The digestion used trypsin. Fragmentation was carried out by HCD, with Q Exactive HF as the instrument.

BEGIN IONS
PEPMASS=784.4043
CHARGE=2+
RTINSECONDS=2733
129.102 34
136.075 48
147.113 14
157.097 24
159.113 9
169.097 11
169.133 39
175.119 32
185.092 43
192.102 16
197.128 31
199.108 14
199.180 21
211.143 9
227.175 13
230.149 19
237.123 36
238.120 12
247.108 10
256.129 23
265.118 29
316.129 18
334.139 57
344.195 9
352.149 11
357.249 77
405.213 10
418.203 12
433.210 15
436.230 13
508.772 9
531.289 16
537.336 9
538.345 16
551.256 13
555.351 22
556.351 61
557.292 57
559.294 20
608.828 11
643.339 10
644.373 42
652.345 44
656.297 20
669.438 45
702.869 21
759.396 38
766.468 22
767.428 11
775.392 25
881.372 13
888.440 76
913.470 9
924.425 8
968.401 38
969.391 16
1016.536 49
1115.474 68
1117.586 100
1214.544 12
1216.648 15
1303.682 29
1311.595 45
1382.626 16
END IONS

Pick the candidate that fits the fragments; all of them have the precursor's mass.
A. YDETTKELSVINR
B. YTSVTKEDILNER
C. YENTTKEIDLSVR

B, peptide YTSVTKEDILNER. Count the b and y ions that match: 2 for A, 18 for B and 2 for C.

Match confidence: high, 99%
Ions assigned: [(175.119, "y1+ +R"), (418.203, "y3+ +NE"), (531.289, "y4+ +L"), (644.373, "y5+ +I"), (759.396, "y6+ +D"), (888.440, "y7+ +E"), (1016.536, "y8+ +K"), (508.772, "y8++"), (1117.586, "y9+ +T"), (559.294, "y9++"), (1216.648, "y10+ +V"), (608.828, "y10++"), (1303.682, "y11+ +S"), (652.345, "y11++"), (702.869, "y12++ +T"), (265.118, "b2+ +YT"), (352.149, "b3+ +S"), (924.425, "b8+"), (643.339, "y11-H2O++"), (247.108, "b2-H2O+"), (334.139, "b3-H2O+"), (433.210, "b4-H2O+"), (237.123, "a2+"), (775.392, "parent-H2O++"), (199.180, "int. IL-CO"), (227.175, "int. IL"), (230.149, "int. TK"), (136.075, "Y immonium")]